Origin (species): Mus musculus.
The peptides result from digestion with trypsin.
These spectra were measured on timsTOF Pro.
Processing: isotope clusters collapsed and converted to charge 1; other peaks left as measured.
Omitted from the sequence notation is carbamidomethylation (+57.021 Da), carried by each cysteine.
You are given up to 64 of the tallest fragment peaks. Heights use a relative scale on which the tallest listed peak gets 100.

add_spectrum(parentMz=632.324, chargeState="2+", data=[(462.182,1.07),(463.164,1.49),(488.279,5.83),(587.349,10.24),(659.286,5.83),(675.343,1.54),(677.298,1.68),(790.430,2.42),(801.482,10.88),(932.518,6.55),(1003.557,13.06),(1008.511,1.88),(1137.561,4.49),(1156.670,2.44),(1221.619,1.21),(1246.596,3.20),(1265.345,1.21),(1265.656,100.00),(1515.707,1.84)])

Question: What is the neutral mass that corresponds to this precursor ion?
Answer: 1262.633 Da [(m/z − 1.00728) × 2].

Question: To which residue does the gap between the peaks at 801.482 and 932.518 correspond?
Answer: Difference 131.036, in line with methionine (M) (residue mass 131.040).

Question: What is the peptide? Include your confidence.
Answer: EMAMK(hib)VELAR
Conf.: 0.90
Alternatives: none found

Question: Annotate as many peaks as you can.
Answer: 463.164 b4 | 488.279 y4 | 587.349 y5 | 659.286 b5-H2O | 677.298 b5 | 801.482 y6 | 932.518 y7 | 1003.557 y8

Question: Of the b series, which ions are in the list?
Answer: b4 and b5.

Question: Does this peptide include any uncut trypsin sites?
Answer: Count: 0.

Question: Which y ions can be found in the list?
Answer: y4, y5, y6, y7 and y8.

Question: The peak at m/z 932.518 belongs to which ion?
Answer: That's y7 at m/z 932.518, in other words the last 7 residues (MKVELAR), charge 1+.